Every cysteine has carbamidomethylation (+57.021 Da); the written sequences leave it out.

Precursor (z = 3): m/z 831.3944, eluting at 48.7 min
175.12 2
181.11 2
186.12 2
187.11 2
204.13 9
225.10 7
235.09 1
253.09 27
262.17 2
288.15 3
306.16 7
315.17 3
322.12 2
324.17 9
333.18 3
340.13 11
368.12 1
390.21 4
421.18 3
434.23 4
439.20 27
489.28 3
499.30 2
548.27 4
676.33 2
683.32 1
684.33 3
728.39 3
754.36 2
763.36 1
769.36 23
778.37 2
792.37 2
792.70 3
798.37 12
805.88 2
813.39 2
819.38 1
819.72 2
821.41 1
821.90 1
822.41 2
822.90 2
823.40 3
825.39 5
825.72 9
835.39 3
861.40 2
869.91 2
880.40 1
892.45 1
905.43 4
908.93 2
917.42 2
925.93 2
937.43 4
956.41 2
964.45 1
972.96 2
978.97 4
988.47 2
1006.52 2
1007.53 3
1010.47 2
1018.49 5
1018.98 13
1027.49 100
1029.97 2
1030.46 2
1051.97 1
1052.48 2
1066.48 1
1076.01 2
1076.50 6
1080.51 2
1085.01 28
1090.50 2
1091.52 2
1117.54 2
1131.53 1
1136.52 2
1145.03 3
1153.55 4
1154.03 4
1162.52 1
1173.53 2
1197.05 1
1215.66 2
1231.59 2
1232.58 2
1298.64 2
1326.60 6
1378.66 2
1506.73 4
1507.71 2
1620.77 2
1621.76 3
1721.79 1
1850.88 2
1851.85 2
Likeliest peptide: VSHDPFAQQRPYENFQNTEGK
Match confidence: near certain, 99%
Mods: none
Elemental formula: C109H158N32O36
Backbone bonds with an ion: 19 of 20
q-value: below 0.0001
Source protein: Receptor-interacting serine/threonine-protein kinase 1 (RIPK1, Q13546)
Position in protein: 415-435
Residues whose order the peaks leave open: P11-Y12
Identified fragments: y2-H2O at 186.12; b2 at 187.11; y2 at 204.13; int(SH) at 225.10; int(HD) at 253.09; b3-H2O at 306.16; y3-H2O at 315.17; int(SHD-H2O) at 322.12; b3 at 324.17; y3 at 333.18; int(SHD) at 340.13; b4-H2O at 421.18; y4 at 434.23; b4 at 439.20; y5 at 548.27; y6 at 676.33; b6 at 683.32; int(PFAQQR) at 728.39; b7 at 754.36; b13-H2O²⁺ at 769.36; b13²⁺ at 778.37; y20³⁺ at 798.37; y13²⁺ at 805.88; y7 at 823.40; parent-H2O³⁺ at 825.39; parent-NH3³⁺ at 825.72; b14²⁺ at 835.39; y14-NH3²⁺ at 861.40; y14²⁺ at 869.91; y15²⁺ at 905.43; b15²⁺ at 908.93; y8 at 937.43; b16-NH3²⁺ at 964.45; b16²⁺ at 972.96; y16²⁺ at 978.97; b9 at 1010.47; y17-H2O²⁺ at 1018.49; y17-NH3²⁺ at 1018.98; y17²⁺ at 1027.49; b17²⁺ at 1029.97; y9 at 1066.48; y18-H2O²⁺ at 1076.01; y18-NH3²⁺ at 1076.50; b18²⁺ at 1080.51; y18²⁺ at 1085.01; b19-NH3²⁺ at 1136.52; b19²⁺ at 1145.03; y19²⁺ at 1153.55; b20²⁺ at 1173.53; y20²⁺ at 1197.05; y11 at 1326.60; y14-NH3 at 1721.79

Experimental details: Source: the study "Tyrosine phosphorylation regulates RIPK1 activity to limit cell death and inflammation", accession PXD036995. Sample species: Homo sapiens. Experimental condition: strain: HEK293T; material: cells; genotype: overexpression of Flag-tagged human RIPK1; treatment: anti-Flag pull-down of Flag-RIPK1; extract: anti-Flag immunoprecipitate, in-gel tryptic digest. Digestion protease: trypsin. These are HCD spectra acquired on Orbitrap Fusion.